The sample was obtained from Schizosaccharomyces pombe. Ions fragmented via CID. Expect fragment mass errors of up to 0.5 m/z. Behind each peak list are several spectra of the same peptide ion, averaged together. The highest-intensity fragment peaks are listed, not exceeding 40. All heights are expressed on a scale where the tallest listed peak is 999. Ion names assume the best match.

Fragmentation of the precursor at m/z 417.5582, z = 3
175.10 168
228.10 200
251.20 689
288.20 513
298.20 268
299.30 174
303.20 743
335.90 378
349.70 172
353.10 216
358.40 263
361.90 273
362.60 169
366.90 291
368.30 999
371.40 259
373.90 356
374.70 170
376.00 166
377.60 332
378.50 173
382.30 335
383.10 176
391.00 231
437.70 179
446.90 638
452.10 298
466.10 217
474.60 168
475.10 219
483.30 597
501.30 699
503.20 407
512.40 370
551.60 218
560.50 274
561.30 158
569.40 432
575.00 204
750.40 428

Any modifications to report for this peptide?
No modification to report.

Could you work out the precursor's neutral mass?
1249.653 Da, obtained as 3 × (m/z − 1.00728).

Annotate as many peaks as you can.
y1 175.10, y3 303.20, y5 501.30, y5(2+) 251.20, y10(2+) 512.40, y11(2+) 569.40, b2 228.10, b7 750.40, b7(2+) 376.00, b9(2+) 475.10, y11-18(2+) 560.50, b7-18(2+) 366.90

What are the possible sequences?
{"INLHGTNPTAGR": "99%"}